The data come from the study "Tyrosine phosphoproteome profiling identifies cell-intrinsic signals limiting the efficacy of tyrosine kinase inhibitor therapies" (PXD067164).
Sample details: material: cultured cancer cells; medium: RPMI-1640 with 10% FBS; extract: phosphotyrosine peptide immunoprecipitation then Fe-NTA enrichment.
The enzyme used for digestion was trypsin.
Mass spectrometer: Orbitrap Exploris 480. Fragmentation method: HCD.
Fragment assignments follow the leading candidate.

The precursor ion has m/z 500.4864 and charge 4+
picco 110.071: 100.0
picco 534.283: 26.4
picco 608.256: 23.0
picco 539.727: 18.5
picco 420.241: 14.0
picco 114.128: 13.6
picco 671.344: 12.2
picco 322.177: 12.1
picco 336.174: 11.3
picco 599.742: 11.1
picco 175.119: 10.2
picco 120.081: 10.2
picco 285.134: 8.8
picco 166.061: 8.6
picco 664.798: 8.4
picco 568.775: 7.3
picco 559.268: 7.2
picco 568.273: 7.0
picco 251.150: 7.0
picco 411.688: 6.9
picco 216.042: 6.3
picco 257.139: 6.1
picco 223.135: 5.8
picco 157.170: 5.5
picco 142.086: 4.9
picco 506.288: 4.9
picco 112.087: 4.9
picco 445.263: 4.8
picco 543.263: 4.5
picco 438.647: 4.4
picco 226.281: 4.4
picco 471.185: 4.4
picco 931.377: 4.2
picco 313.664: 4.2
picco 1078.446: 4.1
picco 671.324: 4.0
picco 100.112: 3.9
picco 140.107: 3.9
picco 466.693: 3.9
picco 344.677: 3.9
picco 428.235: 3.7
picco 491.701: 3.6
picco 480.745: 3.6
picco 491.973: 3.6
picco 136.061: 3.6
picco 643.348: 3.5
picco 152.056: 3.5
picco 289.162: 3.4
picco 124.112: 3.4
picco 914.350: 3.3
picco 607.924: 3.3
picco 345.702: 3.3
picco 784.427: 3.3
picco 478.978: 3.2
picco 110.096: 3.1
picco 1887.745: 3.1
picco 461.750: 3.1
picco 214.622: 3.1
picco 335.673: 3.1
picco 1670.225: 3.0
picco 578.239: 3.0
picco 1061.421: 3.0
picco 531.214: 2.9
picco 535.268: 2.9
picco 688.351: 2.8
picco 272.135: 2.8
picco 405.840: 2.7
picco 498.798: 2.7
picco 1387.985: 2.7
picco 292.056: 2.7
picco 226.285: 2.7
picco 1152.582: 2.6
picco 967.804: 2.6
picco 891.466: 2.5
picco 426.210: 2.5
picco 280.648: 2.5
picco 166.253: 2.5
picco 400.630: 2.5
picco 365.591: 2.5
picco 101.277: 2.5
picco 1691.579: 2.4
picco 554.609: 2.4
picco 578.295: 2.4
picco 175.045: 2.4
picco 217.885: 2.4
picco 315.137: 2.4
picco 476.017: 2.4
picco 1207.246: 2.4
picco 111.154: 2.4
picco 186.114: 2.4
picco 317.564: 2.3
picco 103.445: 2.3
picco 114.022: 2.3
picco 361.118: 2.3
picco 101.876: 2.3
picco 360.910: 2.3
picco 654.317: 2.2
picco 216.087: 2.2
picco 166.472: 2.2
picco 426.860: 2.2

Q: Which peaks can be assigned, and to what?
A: [(175.119, "y1 +R"), (289.162, "y2 +N"), (445.263, "y3 +R"), (223.135, "y3++"), (280.648, "y4++ +D"), (688.351, "y5 +Q"), (344.677, "y5++"), (931.377, "y6 +Y(ph)"), (1078.446, "y7 +F"), (539.727, "y7++"), (608.256, "y8++ +H"), (405.840, "y8+++"), (664.798, "y9++ +L"), (420.241, "b1 +(tmtpro)-D"), (534.283, "b2 +N"), (671.344, "b3 +H"), (336.174, "b3++"), (784.427, "b4 +L"), (272.135, "y2-NH3"), (428.235, "y3-NH3"), (214.622, "y3-NH3++"), (543.263, "y4-NH3"), (671.324, "y5-NH3"), (335.673, "y5-H2O++"), (914.350, "y6-NH3"), (1061.421, "y7-NH3"), (531.214, "y7-NH3++"), (599.742, "y8-NH3++"), (654.317, "b3-NH3"), (506.288, "a2"), (643.348, "a3"), (251.150, "internal HL"), (257.139, "internal HF-CO"), (285.134, "internal HF"), (110.071, "immonium H"), (112.087, "immonium R-NH3"), (120.081, "immonium F"), (216.042, "immonium Y(ph)")]

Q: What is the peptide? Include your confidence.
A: (tmtpro)-DNHLHFY(ph)QDRNR
How sure: 99%
Other candidates: none close

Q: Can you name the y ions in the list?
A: y1, y2, y3, y4, y5, y6, y7, y8 and y9.

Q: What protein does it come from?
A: Actin filament-associated protein 1-like 2 (AFAP1L2, Q8N4X5), residues 377 to 388.